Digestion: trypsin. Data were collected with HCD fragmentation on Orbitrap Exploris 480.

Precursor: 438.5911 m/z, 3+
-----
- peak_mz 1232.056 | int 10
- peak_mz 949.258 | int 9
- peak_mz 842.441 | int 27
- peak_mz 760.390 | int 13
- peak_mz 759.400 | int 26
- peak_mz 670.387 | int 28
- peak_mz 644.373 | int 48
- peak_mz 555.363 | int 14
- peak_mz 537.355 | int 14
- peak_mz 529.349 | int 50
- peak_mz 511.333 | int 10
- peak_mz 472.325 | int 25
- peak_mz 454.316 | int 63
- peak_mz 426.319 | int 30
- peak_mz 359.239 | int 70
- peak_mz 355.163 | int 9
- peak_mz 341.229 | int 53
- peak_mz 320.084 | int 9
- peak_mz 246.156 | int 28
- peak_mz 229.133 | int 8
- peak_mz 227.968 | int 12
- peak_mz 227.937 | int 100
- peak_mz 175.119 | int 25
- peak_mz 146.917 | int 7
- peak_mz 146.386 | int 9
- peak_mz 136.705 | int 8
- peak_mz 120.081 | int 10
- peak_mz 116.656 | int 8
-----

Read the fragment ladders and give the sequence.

Precursor m/z 438.5911 at 3+ works out to 1312.751 Da neutral mass.

We read the y series from the C-terminus, starting from water plus a proton (19.018):
y1 175.119: +156.101 = R
y2 246.156: +71.037 = A
y3 359.239: +113.083 = L/I
y4 472.325: +113.086 = L/I
y5 529.349: +57.024 = G
y6 644.373: +115.024 = a gap consistent with D
y7 759.400: +115.027 = D
Beyond the last y ion, up to the whole peptide (MH+): 554.36 = an unresolved gap

b ions: N-terminus first, starting mass one proton (1.007):
b? 341.229: +340.222 = an unresolved gap
b? 454.316: +113.087 = L/I
b? 555.363: +101.047 = T
b? 670.387: +115.024 = D
b? 842.441: +172.054 = a gap that fits D + G (order open)

Result: [340.222]LTD[115.024]GLLAR, incomplete where a mass is shown. L is written for L/I.

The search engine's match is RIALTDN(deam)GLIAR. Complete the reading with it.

- RIA: calculated 340.222, observed 340.222
- N(deam): calculated 115.027, observed 115.024
Its calculated mass is 1312.746 Da, and the precursor gives 1312.751.

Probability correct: 0.99
Peaks accounted for:
| m/z | ion |
|---|---|
| 175.119 | y1 |
| 246.156 | y2 |
| 359.239 | y3 |
| 472.325 | y4 |
| 529.349 | y5 |
| 644.373 | y6 |
| 759.400 | y7 |
| 341.229 | b3 |
| 454.316 | b4 |
| 555.363 | b5 |
| 670.387 | b6 |
| 842.441 | b8 |
| 229.133 | y2-NH3 |
| 537.355 | b5-H2O |
| 426.319 | a4 |